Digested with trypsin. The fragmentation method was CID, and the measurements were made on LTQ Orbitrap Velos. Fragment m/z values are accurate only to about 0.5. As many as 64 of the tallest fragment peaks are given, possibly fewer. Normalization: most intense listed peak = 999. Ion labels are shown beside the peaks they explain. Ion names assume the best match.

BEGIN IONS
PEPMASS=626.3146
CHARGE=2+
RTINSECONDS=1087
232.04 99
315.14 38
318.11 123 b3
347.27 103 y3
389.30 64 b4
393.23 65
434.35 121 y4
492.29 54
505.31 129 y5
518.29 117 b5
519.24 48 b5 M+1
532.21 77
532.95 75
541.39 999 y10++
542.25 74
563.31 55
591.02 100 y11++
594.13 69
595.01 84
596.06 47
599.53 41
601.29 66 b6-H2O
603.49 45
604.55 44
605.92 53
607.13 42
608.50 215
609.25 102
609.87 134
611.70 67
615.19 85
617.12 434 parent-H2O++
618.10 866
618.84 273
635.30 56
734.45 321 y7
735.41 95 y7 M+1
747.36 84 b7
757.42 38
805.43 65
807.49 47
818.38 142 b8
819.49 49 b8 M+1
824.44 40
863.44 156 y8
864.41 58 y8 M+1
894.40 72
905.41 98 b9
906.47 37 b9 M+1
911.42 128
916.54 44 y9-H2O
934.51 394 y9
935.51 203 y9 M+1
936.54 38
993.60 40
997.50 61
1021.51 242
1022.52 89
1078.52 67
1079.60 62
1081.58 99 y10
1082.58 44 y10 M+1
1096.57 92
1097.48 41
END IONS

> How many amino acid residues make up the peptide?
It has 12 residues.

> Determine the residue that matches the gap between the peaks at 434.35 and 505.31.
A difference of 70.96 is observed; it matches alanine (A), residue mass 71.04.

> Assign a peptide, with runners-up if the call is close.
AVM[+15.9949]AETQASSLK
Match probability: 0.99